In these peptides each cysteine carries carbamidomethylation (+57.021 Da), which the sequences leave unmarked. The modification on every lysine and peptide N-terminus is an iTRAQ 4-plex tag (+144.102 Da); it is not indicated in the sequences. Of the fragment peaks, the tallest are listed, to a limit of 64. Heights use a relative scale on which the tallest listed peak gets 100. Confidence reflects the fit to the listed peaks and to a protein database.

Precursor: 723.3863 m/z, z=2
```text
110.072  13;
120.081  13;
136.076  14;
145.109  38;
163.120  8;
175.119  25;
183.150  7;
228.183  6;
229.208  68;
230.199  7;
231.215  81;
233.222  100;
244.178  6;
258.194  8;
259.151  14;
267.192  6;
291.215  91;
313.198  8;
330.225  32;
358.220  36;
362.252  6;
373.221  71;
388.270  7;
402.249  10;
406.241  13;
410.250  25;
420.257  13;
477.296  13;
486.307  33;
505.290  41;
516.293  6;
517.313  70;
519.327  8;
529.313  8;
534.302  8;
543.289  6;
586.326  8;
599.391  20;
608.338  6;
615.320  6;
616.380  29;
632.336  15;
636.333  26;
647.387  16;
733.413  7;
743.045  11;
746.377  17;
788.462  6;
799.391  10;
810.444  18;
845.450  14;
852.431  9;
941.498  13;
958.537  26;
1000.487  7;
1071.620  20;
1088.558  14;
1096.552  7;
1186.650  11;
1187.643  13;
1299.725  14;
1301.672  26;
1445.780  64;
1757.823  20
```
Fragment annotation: 120.081 immonium F, 136.076 immonium Y, 145.109 cleaved tag, 259.151 b2, 291.215 y1, 330.225 a3, 358.220 b3, 406.241 y2, 477.296 a4, 505.290 b4, 516.293 y3-18, 534.302 y3, 608.338 a5, 636.333 b5, 647.387 y4, 799.391 b6, 810.444 y5, 941.498 y6, 1088.558 y7, 1187.643 y8, 1445.780 p
Proposed peptide: GGVFMYLQDK
Conf.: near certain
Error: -3.3 ppm | Explained intensity: 36% | Backbone bonds with an ion: 8 of 9 | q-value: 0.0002 | Taxon: Neisseria gonorrhoeae | Neutral mass: 1444.758 Da | Residues the ladder does not order: G1-G2

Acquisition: Organism of origin: Neisseria gonorrhoeae. The sample: material: cells; medium: GC agar; time: 20 h growth; extract: whole-cell lysate, tryptic peptides; itraq channels: reference strain ATCC 49226 (114) and three cephalosporin-resistant clinical isolates (115, 116, 117). Cleaved with trypsin. These spectra were measured on Q Exactive.